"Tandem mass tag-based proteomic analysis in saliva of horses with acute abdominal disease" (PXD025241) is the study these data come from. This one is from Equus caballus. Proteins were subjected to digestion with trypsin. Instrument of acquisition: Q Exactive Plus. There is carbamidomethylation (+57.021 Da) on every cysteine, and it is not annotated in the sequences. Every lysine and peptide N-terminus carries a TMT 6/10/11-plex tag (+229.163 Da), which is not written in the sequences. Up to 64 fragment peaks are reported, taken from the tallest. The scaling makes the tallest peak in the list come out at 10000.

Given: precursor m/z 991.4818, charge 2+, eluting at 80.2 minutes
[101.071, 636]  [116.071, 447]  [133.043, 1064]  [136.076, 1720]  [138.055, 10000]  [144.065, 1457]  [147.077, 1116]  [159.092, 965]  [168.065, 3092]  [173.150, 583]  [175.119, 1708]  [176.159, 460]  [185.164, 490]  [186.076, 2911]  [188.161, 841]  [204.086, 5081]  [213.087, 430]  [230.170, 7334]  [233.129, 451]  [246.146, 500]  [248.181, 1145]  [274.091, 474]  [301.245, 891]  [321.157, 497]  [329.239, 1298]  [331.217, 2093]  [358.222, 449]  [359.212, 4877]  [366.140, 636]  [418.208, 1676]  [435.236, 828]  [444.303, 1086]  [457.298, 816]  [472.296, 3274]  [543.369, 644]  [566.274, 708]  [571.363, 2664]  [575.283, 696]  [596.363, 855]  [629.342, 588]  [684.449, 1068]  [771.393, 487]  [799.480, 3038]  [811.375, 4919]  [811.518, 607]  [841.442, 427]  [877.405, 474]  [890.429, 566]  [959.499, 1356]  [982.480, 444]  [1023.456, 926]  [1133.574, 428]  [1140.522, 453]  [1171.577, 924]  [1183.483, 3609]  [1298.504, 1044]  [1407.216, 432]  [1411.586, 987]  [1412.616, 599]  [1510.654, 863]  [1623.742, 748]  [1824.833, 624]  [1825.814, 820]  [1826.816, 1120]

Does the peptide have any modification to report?
No modification to report.

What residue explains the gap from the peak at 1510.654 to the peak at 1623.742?
With a residue mass of 113.084, leucine or isoleucine (L/I) matches the gap of 113.088.

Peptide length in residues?
Its length is 15 residues.

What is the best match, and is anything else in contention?
EIVLDCPDGSTMPYR, probability 99%

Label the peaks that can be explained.
mz,ion
133.043,immonium C(cam)
136.076,immonium Y
175.119,y1
213.087,int PD
230.170,tag ion
321.157,y2-17
331.217,a1
359.212,b1
418.208,y3-17
435.236,y3
444.303,a2
472.296,b2
543.369,a3
566.274,y4
571.363,b3
684.449,b4
799.480,b5
811.375,y7
959.499,b6
982.480,p-18^2
1023.456,y9
1171.577,b8
1183.483,y10
1298.504,y11
1411.586,y12
1510.654,y13
1623.742,y14

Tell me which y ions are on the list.
y1, y3, y4, y7, y9, y10, y11, y12, y13 and y14.

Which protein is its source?
Submaxillary mucin-like protein (F6V6S5), residues 436 to 450.